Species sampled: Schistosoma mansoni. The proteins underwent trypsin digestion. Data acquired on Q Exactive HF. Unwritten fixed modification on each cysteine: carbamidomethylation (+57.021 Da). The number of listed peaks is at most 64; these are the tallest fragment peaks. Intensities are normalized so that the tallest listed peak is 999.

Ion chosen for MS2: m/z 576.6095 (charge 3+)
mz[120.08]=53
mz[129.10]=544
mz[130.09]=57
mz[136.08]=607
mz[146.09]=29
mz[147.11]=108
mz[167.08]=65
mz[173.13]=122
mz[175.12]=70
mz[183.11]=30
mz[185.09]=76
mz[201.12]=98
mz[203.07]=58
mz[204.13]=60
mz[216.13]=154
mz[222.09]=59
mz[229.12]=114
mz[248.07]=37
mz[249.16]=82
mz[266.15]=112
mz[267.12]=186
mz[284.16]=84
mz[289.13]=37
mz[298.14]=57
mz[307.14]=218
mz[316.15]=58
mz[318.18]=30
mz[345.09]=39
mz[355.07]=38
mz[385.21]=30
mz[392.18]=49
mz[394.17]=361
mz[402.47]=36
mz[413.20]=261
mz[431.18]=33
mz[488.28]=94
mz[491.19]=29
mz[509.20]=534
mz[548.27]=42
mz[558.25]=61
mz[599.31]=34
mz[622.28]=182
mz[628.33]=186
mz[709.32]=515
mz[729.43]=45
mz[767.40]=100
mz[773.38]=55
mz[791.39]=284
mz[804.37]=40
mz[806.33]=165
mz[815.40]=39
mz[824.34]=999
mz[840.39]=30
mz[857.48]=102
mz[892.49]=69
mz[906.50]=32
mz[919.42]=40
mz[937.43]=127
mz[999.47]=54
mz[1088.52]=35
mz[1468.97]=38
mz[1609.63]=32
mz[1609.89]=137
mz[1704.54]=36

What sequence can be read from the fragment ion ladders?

From precursor m/z 576.6095 and charge 3+, the neutral mass comes to 1726.807 Da.

Starting from water plus a proton (19.018), the y series reads from the C-terminus:
y1 147.11: +128.09 = K
y2 307.14: +160.03 = C(+57.02)
y3 394.17: +87.03 = S
y4 509.20: +115.03 = D
y5 622.28: +113.08 = L/I
y6 709.32: +87.04 = S
y7 824.34: +115.02 = D
y8 937.43: +113.09 = L/I
From the last y ion to the whole peptide (MH+): 790.38 = an unread stretch

Stepping through the b ions from the N-terminus, beginning from a proton (1.007):
b2 216.13: +215.12 = a gap consistent with K + S
b ion 628.33: +412.20 = an unread stretch
b ion 791.39: +163.06 = Y

From these steps alone: <215.12><412.20>YLDSLDSCK. Any L could be I.

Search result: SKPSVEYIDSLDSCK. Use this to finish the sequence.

Gap 215.12 -> SK (215.127)
Gap 412.20 -> PSVE (412.196)
Peptide mass: 1726.808 Da (calculated).

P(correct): 0.99
Interpreted peaks: 147.11: y1 | 307.14: y2 | 394.17: y3 | 509.20: y4 | 622.28: y5 | 709.32: y6 | 824.34: y7 | 937.43: y8 | 216.13: b2 | 628.33: b6 | 791.39: b7 | 129.10: y1-H2O | 130.09: y1-NH3 | 289.13: y2-H2O | 491.19: y4-H2O | 806.33: y7-H2O | 919.42: y8-H2O | 773.38: b7-H2O | 1088.52: b10-H2O | 167.08: internal PS-H2O | 173.13: internal SL-CO | 183.11: internal SL-H2O | 185.09: internal PS | 201.12: internal SL | 203.07: internal DS | 229.12: internal VE | 248.07: internal SC | 266.15: internal PSV-H2O | 284.16: internal PSV | 298.14: internal SVE-H2O | 316.15: internal SVE | 392.18: internal VEY | 413.20: internal PSVE | 431.18: internal DSLD | 136.08: immonium Y